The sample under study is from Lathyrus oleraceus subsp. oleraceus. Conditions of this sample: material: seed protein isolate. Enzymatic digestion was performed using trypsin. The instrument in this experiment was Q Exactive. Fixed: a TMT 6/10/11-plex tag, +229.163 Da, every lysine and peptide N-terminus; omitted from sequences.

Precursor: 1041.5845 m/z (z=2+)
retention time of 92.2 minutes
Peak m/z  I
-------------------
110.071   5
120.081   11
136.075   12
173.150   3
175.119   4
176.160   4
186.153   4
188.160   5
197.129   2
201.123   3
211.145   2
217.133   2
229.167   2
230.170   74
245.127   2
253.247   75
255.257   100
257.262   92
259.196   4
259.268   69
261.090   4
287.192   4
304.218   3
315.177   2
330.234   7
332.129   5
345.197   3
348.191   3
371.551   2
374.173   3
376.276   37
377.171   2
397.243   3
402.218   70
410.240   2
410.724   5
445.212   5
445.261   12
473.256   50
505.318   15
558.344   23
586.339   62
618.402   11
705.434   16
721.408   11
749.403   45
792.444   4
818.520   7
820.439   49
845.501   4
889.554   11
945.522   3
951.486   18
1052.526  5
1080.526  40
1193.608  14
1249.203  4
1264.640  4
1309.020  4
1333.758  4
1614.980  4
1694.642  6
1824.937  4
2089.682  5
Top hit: GDALYAMELALSLEK (0.99)
Modifications: only the fixed ones; Calculated mass: 2081.1484 Da; Bond coverage: 14 of 14; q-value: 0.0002; Order taken from the database: none
Annotation: 230.17 -> cleaved tag, 402.22 -> b2+, 586.34 -> b4+, 473.26 -> b3+, 820.44 -> b6+, 749.40 -> b5+, 1080.53 -> b8+, 376.28 -> y1+, 558.34 -> a4+, 951.49 -> b7+, 705.43 -> y4+, 505.32 -> y2+, 1193.61 -> b9+, 445.26 -> a3+, 136.08 -> immonium Y, 721.41 -> a5+, 889.55 -> y6+, 618.40 -> y3+, 818.52 -> y5+, 1052.53 -> a8+, 445.21 -> internal-AMEL, 332.13 -> internal-AME, 1264.64 -> b10+, 261.09 -> internal-ME, 792.44 -> a6+, 1333.76 -> y10+, 259.20 -> a1+, 287.19 -> b1+, 201.12 -> internal-LS, 374.17 -> internal-MEL, 348.19 -> internal-ALY